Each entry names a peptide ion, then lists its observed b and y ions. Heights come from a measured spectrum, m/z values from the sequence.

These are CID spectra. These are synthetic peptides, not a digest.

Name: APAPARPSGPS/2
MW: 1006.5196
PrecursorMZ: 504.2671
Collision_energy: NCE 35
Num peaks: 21
169.097 13 b2
203.103 4 y2
240.134 21 b3
260.124 1 y3
337.187 2 b4
374.709 1 b8^2+
384.704 49 y8^2+
403.219 2 b9^2+
408.224 3 b5
420.222 53 y9^2+
444.209 9 y5
451.746 17 b10^2+
468.749 50 y10^2+
564.325 8 b6
600.310 5 y6
661.378 2 b7
671.347 9 y7
748.410 2 b8
768.400 100 y8
805.432 9 b9
839.437 32 y9

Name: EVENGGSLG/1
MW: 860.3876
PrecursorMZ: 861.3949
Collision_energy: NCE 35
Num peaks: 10
358.161 5 b3
390.198 4 y5
472.204 6 b4
504.241 24 y6
529.225 7 b5
586.247 13 b6
633.284 25 y7
673.279 33 b7
732.352 7 y8
786.363 100 b8

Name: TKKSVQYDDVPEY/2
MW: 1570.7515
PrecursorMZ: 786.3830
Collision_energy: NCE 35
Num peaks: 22
311.124 1 y2
358.245 2 b3
408.177 57 y3
418.237 1 b7^2+
507.245 11 y4
544.345 5 b5
582.798 1 b10^2+
622.272 5 y5
631.325 18 b11^2+
671.812 1 y11^2+
672.404 10 b6
695.846 35 b12^2+
735.859 1 y12^2+
737.299 20 y6
835.467 9 b7
900.362 2 y7
950.494 13 b8
1028.421 3 y8
1065.521 26 b9
1127.489 1 y9
1164.589 100 b10
1342.616 4 y11

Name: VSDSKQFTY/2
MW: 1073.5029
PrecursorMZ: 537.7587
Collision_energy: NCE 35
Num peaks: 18
182.081 43 y1
187.108 17 b2
283.129 28 y2
302.135 6 b3
389.167 11 b4
430.197 9 y3
444.709 6 y7^2+
447.222 38 b8^2+
488.225 11 y8^2+
517.262 10 b5
558.256 6 y4
645.320 10 b6
686.351 11 y5
773.383 20 y6
792.389 40 b7
888.410 68 y7
893.436 100 b8
975.442 22 y8

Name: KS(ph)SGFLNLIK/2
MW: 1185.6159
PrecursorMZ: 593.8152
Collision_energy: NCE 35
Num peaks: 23
260.197 25 y2
296.101 19 b2
350.657 2 b6^2+
373.281 17 y3
374.242 4 y6^2+
383.133 1 b3
402.753 2 y7^2+
407.678 3 b7^2+
440.154 3 b4
446.269 3 y8^2+
464.220 20 b8^2+
487.324 42 y4
520.762 7 b9^2+
529.768 8 y9^2+
600.408 14 y5
700.307 10 b6
747.476 11 y6
804.498 38 y7
814.349 18 b7
891.530 100 y8
927.434 29 b8
1040.518 48 b9
1058.528 51 y9

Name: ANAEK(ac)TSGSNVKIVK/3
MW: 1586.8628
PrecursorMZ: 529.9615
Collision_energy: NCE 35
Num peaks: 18
186.087 8 b2
257.124 3 b3
350.739 1 y6^2+
359.265 1 y3
386.167 2 b4
394.255 1 y7^2+
422.766 3 y8^2+
466.282 7 y9^2+
487.360 1 y4
501.728 1 b10^2+
516.806 34 y10^2+
556.273 2 b5
601.859 53 y11^2+
657.320 6 b6
666.380 41 y12^2+
671.852 1 b13^2+
701.899 100 y13^2+
758.920 7 y14^2+

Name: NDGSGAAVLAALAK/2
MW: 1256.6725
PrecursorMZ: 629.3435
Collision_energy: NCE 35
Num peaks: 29
218.150 8 y2
230.077 20 b2
287.099 7 b3
331.234 13 y3
374.131 26 b4
378.753 1 y8^2+
402.271 34 y4
414.271 3 y9^2+
431.152 4 b5
442.782 1 y10^2+
473.308 43 y5
486.298 3 y11^2+
502.189 18 b6
514.809 5 y12^2+
572.322 8 y13^2+
573.226 15 b7
586.392 62 y6
672.295 18 b8
685.461 71 y7
756.498 99 y8
785.379 17 b9
827.535 29 y9
856.416 17 b10
884.556 100 y10
927.453 12 b11
971.588 26 y11
1028.610 57 y12
1040.537 12 b12
1111.574 10 b13

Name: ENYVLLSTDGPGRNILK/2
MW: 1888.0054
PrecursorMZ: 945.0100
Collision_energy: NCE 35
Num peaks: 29
407.156 5 b3
487.324 2 y4
506.225 2 b4
579.317 2 y11^2+
619.309 6 b5
643.425 2 y5
692.401 2 y13^2+
700.446 1 y6
701.852 2 b13^2+
732.393 9 b6
741.936 2 y14^2+
758.873 2 b14^2+
797.499 5 y7
815.415 3 b15^2+
819.425 4 b7
823.467 3 y15^2+
854.521 100 y8
871.957 2 b16^2+
880.489 7 y16^2+
920.472 1 b8
969.548 4 y9
1035.499 7 b9
1070.595 7 y10
1157.627 20 y11
1270.711 9 y12
1383.795 8 y13
1402.696 2 b13
1629.823 5 b15
1742.907 4 b16

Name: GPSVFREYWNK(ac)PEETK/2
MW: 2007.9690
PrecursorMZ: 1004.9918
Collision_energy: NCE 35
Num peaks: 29
341.182 2 b4
377.203 5 y3
488.250 4 b5
506.246 2 y4
603.298 69 y5
644.352 4 b6
703.846 1 b11^2+
761.370 2 y11^2+
773.404 26 y6
816.894 11 b13^2+
834.904 6 y12^2+
881.415 10 b14^2+
884.439 8 y13^2+
887.447 19 y7
927.955 6 y14^2+
931.939 5 b15^2+
936.457 23 b8
976.481 3 y15^2+
1073.526 14 y8
1122.537 26 b9
1236.589 35 y9
1365.632 5 y10
1406.685 100 b11
1503.738 2 b12
1521.733 3 y11
1632.781 9 b13
1668.802 1 y12
1761.823 14 b14
1862.871 2 b15

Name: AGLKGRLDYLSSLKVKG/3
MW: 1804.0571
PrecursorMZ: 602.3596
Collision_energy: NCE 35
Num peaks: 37
204.134 8 y2
242.150 6 b3
272.694 1 y5^2+
292.187 3 b6^2+
303.203 8 y3
316.211 2 y6^2+
348.729 1 b7^2+
359.727 6 y7^2+
370.245 6 b4
406.243 64 b8^2+
416.269 5 y8^2+
427.266 3 b5
431.298 10 y4
487.775 15 b9^2+
497.800 10 y9^2+
544.382 35 y5
555.314 19 y10^2+
583.367 8 b6
587.833 18 b11^2+
631.414 18 y6
687.891 31 b13^2+
689.906 3 y12^2+
696.452 8 b7
718.446 53 y7
751.938 45 b14^2+
782.464 20 y14^2+
801.472 100 b15^2+
811.478 9 b8
831.530 6 y8
839.007 6 y15^2+
865.520 5 b16^2+
867.517 1 y16^2+
974.542 5 b9
994.593 16 y9
1087.626 3 b10
1174.658 1 b11
1374.774 2 b13

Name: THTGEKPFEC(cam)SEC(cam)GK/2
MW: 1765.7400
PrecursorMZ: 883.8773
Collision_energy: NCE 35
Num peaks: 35
340.162 6 b3
364.165 11 y3
435.160 3 y7^2+
493.208 6 y4
508.694 9 y8^2+
514.246 55 b9^2+
526.226 22 b5
580.240 10 y5
594.261 2 b10^2+
621.268 3 y10^2+
637.777 3 b11^2+
654.321 23 b6
685.789 3 y11^2+
702.298 2 b12^2+
714.300 4 y12^2+
740.270 25 y6
751.373 5 b7
764.824 40 y13^2+
782.314 7 b13^2+
810.825 64 b14^2+
833.353 12 y14^2+
869.313 7 y7
898.442 6 b8
1016.381 4 y8
1027.484 12 b9
1113.434 100 y9
1187.515 8 b10
1241.529 22 y10
1274.547 3 b11
1370.572 8 y11
1403.590 13 b12
1427.593 15 y12
1528.641 20 y13
1563.620 2 b13
1620.642 4 b14

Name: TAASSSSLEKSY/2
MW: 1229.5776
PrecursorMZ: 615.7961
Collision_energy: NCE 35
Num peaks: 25
182.081 18 y1
244.129 24 b3
269.113 53 y2
331.161 12 b4
397.208 71 y3
418.193 12 b5
450.719 12 y8^2+
481.743 12 b10^2+
494.235 12 y9^2+
505.225 18 b6
525.259 76 b11^2+
526.251 65 y4
529.754 71 y10^2+
565.272 59 y11^2+
592.257 24 b7
639.335 35 y5
705.341 12 b8
726.367 47 y6
813.399 41 y7
834.384 59 b9
900.431 47 y8
962.479 100 b10
987.463 71 y9
1049.511 100 b11
1058.500 88 y10

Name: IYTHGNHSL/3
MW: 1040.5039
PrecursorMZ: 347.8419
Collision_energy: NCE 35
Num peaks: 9
219.134 3 y2
258.134 2 b4^2+
277.155 4 b2
332.662 5 y6^2+
383.186 38 y7^2+
412.196 4 b7^2+
455.712 14 b8^2+
464.717 100 y8^2+
527.257 2 y5

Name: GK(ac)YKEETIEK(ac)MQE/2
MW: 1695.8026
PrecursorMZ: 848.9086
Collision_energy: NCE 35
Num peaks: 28
276.119 9 y2
389.193 2 b6^2+
391.198 4 b3
407.159 17 y3
410.199 1 y6^2+
519.293 5 b4
525.245 2 y8^2+
560.780 4 b9^2+
577.265 24 y4
589.766 2 y9^2+
645.832 11 b10^2+
648.335 10 b5
706.308 53 y5
711.353 20 b11^2+
735.345 7 y11^2+
775.382 55 b12^2+
777.378 17 b6
819.392 8 y6
820.398 6 y12^2+
878.425 11 b7
920.439 6 y7
991.509 100 b8
1120.552 31 b9
1178.525 2 y9
1290.658 42 b10
1306.620 3 y10
1421.698 37 b11
1469.683 1 y11